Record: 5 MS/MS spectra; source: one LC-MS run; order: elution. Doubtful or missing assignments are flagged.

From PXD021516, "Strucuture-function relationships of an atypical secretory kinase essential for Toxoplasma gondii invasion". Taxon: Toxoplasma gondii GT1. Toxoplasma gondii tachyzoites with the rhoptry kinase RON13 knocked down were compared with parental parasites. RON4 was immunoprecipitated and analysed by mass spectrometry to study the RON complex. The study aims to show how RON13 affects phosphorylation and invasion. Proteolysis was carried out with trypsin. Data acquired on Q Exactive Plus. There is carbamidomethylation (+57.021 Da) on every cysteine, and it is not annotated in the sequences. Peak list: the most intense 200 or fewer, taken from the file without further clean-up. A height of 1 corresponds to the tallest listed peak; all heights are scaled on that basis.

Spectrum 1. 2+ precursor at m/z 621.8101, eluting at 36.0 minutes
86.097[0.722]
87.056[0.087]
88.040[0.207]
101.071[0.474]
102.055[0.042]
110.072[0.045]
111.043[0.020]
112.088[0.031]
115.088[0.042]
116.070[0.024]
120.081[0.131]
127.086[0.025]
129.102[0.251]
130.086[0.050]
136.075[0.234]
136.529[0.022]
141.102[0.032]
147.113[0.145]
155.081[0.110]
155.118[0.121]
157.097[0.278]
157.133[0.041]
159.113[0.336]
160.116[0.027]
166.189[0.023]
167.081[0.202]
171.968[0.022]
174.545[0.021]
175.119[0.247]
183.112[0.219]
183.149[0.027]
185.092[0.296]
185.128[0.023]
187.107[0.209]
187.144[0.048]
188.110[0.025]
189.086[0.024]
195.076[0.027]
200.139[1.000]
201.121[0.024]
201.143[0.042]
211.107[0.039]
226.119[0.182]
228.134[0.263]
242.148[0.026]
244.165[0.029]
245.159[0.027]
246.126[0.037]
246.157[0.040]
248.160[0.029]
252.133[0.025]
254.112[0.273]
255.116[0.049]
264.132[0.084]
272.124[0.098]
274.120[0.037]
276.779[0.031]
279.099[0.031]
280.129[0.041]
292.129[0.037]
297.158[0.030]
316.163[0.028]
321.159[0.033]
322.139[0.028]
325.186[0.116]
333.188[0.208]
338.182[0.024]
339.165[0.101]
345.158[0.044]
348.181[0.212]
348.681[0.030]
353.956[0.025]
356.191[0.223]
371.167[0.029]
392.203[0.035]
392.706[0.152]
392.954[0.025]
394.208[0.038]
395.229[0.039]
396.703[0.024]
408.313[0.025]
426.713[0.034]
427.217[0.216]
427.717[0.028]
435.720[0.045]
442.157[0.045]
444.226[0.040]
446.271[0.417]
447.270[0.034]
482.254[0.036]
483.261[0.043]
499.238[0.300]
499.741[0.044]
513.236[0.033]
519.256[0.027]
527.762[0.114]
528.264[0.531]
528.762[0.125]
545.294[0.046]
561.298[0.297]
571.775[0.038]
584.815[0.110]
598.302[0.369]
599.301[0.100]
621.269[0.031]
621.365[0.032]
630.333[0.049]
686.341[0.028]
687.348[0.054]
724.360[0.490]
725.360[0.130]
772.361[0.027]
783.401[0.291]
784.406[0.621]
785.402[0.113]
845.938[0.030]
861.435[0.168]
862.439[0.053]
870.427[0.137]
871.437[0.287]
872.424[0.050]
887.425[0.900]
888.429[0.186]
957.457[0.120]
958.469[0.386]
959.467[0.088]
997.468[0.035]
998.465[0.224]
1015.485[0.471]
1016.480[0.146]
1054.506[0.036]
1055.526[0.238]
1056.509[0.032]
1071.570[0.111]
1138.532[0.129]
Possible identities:
1) NLQYYDISAR | 0.99
Modified residues: none
Cleavages seen: 8 of 9
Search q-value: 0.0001
Organism: Toxoplasma gondii
Annotated peaks:
ion	m/z
imm L/I	86.097
a1	87.056
imm D	88.040
imm Q	101.071
imm R-NH3	112.088
imm Y	136.075
y1	175.119
a2	200.139
a2 isotope	201.143
b2-NH3	211.107
b2	228.134
y2	246.157
y3-NH3	316.163
y3	333.188
b3-H2O	338.182
b3-NH3	339.165
b3	356.191
int(YYD)	442.157
y4	446.271
y8-H2O^2+	499.238
y8-H2O^2+ isotope	499.741
b4	519.256
y5	561.298
y6	724.360
y6 isotope	725.360
y7	887.425
y7 isotope	888.429
b8	997.468
y8-NH3	998.465
y8	1015.485
y8 isotope	1016.480

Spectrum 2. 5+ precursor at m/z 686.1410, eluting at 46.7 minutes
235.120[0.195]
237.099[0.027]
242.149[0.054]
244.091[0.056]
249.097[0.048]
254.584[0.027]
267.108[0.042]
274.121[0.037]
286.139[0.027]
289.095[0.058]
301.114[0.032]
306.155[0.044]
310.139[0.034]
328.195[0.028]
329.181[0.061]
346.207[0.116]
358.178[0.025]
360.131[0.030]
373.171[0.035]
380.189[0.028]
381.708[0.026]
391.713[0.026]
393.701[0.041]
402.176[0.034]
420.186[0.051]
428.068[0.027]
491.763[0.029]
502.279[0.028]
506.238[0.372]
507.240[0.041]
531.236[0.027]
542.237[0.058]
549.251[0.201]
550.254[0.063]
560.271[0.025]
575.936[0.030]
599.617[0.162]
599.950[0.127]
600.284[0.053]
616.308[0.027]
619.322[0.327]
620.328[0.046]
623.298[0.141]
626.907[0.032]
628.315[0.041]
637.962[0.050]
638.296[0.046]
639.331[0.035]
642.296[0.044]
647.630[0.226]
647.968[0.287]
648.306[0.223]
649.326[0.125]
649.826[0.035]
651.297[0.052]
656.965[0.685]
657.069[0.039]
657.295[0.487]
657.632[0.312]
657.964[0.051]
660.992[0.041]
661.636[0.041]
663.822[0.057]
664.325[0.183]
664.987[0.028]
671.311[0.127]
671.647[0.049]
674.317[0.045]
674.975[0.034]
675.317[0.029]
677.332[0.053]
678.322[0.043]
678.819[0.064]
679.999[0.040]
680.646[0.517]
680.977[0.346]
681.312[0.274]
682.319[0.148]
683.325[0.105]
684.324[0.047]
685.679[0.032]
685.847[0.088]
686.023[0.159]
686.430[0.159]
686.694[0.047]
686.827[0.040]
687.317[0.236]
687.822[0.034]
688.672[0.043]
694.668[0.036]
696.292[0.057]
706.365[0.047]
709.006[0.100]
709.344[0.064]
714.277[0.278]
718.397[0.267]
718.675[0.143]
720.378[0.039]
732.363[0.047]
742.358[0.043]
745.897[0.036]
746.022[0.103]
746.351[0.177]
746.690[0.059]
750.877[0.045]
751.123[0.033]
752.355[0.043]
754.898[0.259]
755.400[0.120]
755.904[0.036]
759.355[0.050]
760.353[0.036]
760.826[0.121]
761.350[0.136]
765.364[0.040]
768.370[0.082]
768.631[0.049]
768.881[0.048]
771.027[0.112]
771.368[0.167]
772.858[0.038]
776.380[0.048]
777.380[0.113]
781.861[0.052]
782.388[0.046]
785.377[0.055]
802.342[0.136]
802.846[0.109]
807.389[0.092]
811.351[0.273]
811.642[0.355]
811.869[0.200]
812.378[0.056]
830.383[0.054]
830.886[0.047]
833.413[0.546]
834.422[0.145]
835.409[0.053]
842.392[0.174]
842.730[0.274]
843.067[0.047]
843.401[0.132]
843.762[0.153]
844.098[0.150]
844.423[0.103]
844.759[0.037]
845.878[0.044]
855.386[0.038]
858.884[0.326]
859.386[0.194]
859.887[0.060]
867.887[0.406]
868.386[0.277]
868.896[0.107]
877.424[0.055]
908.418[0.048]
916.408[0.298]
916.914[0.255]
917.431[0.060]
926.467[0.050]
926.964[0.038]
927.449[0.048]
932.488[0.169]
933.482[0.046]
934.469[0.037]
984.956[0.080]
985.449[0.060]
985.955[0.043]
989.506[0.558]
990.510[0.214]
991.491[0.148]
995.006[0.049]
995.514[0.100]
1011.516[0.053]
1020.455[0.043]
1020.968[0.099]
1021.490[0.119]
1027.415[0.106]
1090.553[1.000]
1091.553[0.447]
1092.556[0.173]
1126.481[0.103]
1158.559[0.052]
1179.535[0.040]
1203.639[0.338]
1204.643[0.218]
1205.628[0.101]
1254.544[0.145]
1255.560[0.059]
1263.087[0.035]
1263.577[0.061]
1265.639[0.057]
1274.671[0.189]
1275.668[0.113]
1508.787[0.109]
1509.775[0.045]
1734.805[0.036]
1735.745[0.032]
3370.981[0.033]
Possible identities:
1) AIGDAGFEHPSEVQHETIPHAITGVDVLCQAK | 0.99
Modified residues: only the fixed ones
Cleavages seen: 16 of 31
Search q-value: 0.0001
Organism: Toxoplasma gondii
Annotated peaks:
ion	m/z
b3	242.149
int(GDA)	244.091
int(IGD)	286.139
int(GDAG)	301.114
int(PHA)	306.155
y3-H2O	328.195
y3-NH3	329.181
y3	346.207
int(CQA)	360.131
int(TGVD)	373.171
int(LCQ)	402.176
y4	506.238
y4 isotope	507.240
y5	619.322
y5 isotope	620.328
int(PSEVQH)	678.322
y13^2+	706.365
y6	718.397
y14-H2O^2+	745.897
y14^2+	754.898
y14^2+ isotope	755.400
y14^2+ 2nd isotope	755.904
b8	761.350
y7	833.413
y7 isotope	834.422
y23^3+	843.762
y23^3+ isotope	844.098
y8	932.488
y9	989.506
y9 isotope	990.510
y18^2+	995.006
y18^2+ isotope	995.514
y10	1090.553
y10 isotope	1091.553
y10 2nd isotope	1092.556
y11	1203.639
y11 isotope	1204.643
y12	1274.671
y12 isotope	1275.668
y14	1508.787

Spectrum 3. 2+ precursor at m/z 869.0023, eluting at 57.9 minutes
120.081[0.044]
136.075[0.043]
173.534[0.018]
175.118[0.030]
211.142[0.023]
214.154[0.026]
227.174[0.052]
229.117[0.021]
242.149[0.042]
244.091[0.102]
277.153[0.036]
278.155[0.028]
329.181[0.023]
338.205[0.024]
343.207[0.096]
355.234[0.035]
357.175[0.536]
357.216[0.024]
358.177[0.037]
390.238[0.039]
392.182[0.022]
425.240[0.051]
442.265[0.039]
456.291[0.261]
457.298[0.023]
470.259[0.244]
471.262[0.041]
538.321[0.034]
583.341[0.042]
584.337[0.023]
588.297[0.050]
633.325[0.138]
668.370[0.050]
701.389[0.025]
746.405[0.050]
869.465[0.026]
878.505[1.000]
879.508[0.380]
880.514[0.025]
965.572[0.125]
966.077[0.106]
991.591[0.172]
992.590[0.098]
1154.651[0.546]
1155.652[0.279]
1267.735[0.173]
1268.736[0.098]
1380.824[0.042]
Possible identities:
1) LDQLIYIPLPDLPAR | 0.99
Modified residues: none
Cleavages seen: 10 of 14
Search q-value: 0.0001
Organism: Toxoplasma gondii
Annotated peaks:
ion	m/z
imm Y	136.075
y1	175.118
int(IP)	211.142
int(QL-CO)	214.154
int(LI)	227.174
b2	229.117
int(QL)	242.149
int(DQ)	244.091
int(IY)	277.153
a3	329.181
y3	343.207
int(QLI)	355.234
b3	357.175
b3 isotope	358.177
int(LIY)	390.238
a4	442.265
y4	456.291
y4 isotope	457.298
b4	470.259
b4 isotope	471.262
b5	583.341
y6	668.370
b6	746.405
y8	878.505
y8 isotope	879.508
y8 2nd isotope	880.514
y9	991.591
y9 isotope	992.590
y10	1154.651
y10 isotope	1155.652
y11	1267.735
y11 isotope	1268.736
y12	1380.824

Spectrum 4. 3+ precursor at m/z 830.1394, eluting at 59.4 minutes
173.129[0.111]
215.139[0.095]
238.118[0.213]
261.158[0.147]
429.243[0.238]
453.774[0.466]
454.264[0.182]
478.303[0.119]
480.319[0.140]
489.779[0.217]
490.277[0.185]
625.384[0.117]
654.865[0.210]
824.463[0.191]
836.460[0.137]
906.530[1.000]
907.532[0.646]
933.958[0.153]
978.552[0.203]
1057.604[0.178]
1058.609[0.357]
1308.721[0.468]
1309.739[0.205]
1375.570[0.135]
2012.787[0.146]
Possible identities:
1) APVLVAMAATAAIPGTFPPVALPNAK | 0.60
Annotated peaks:
ion	m/z
y4	429.243
y9^2+	453.774
b5	480.319
y13^2+	654.865
b9	824.463
y9	906.530
y9 isotope	907.532
y13	1308.721

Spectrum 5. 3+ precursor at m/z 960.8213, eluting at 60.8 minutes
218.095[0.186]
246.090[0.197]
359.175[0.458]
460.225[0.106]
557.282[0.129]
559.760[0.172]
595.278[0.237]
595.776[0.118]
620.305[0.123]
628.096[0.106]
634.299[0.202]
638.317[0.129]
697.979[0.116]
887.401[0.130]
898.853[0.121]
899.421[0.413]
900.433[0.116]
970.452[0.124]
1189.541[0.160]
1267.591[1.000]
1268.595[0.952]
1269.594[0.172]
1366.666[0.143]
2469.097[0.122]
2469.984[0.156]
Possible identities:
1) NMITGTSQADVALLVVPAEAGGFEGAFSK | 0.90
Modified residues: none
Cleavages seen: 9 of 28
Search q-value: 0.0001
Annotated peaks:
ion	m/z
a2	218.095
b2	246.090
b3	359.175
b4	460.225
y6-H2O	620.305
y13^2+	634.299
y6	638.317
b9-NH3	887.401
y9	899.421
y10	970.452
b12	1189.541
y13	1267.591
y13 isotope	1268.595
y13 2nd isotope	1269.594
y14	1366.666